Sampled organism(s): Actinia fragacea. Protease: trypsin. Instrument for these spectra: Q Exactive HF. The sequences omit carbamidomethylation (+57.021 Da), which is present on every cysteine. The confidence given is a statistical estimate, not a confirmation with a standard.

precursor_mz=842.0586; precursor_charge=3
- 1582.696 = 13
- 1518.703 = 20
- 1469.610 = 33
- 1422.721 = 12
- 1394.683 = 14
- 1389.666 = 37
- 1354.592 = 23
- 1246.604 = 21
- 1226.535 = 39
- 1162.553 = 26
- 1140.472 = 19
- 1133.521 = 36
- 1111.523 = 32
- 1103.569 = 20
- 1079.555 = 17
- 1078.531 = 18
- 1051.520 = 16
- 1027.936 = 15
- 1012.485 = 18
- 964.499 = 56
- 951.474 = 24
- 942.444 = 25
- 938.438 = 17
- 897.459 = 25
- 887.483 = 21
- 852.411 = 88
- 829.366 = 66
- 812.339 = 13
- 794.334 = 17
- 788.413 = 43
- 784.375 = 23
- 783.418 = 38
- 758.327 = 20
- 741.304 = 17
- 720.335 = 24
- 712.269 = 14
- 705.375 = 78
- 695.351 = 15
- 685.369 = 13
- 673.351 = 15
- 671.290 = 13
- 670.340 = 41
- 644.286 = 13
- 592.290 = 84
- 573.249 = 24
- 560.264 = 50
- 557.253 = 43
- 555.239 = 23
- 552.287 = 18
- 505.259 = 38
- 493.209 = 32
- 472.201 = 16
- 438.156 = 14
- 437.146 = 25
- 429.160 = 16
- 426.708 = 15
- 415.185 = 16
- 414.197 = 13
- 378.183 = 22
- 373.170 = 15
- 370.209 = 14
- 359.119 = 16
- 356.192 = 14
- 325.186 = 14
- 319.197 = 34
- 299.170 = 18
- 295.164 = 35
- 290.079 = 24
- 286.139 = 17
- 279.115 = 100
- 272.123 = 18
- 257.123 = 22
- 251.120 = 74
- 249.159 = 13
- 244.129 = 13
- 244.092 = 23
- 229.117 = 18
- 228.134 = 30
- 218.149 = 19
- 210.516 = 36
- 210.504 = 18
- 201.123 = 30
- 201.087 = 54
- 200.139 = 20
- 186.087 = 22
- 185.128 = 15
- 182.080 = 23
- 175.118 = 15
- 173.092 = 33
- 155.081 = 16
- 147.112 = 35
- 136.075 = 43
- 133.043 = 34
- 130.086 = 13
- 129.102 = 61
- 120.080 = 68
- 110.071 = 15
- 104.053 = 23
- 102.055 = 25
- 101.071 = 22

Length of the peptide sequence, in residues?
Residue count: 25.

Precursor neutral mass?
That works out to 2523.154 Da: (m/z − 1.00728) × 3.

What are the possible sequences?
{"AEASDVANAILDGADCVM(+15.99)LSGETAK": 0.99}

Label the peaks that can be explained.
y8 852.411
y6 592.290
y7 705.375
b9 829.366
y1-H2O 129.102
b2 201.087
y8-CH4SO 788.413
y11 1226.535
y5 505.259
y1 147.112
Imm-C(cam) 133.043
y3 319.197
y14 1469.610
a2 173.092
y2-NH3 201.123
b10 942.444
Imm-E 102.055
b6 573.249
y9 951.474
y13 1354.592
b6-H2O 555.239
int DGA 244.092
Imm-M 104.053
int ANA 257.123
y9-CH4SO 887.483
y15-CH4SO 1518.703
y2-H2O 200.139
b8 758.327
y2 218.149
b3 272.123
int NAI 299.170
int DVA 286.139
b8-NH3 741.304
int DGAD 359.119
y8^2 426.708
int ASDV 373.170
int VANA 356.192
int ANAI 370.209
b9-NH3 812.339
y1-NH3 130.086
a3 244.129
y15 1582.696
b7 644.286

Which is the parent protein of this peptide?
Pyruvate kinase (LOC116300021, A0A6P8I9C5, Actinia tenebrosa), residues 341 to 365.

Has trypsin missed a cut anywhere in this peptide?
None present.

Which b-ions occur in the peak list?
b2, b3, b6, b7, b8, b9 and b10.